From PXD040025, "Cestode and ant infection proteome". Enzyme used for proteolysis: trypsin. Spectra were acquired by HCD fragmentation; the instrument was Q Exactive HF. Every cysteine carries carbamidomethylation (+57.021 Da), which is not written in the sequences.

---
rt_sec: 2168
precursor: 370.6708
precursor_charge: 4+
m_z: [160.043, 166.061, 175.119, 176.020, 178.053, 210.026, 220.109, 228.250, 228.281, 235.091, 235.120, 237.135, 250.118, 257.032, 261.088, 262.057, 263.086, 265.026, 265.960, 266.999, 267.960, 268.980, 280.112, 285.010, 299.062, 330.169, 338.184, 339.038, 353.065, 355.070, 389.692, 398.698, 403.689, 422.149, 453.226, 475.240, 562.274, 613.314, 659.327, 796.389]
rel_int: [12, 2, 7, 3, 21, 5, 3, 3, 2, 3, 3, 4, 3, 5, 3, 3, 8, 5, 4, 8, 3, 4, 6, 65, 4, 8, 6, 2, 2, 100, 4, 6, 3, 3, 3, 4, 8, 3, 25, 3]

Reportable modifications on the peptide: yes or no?
No.

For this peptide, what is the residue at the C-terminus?
Arginine, symbol R.

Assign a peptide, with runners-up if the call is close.
CFNYVHPSHYR
Conf.: 99%
Next best: n/a

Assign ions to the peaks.
* 175.119 = y1+
* 280.112 = a2+
* 330.169 = y5++
* 338.184 = y2+
* 389.692 = y6-H2O++
* 398.698 = y6++
* 422.149 = b3+
* 475.240 = y3+
* 562.274 = y4+
* 659.327 = y5+
* 796.389 = y6+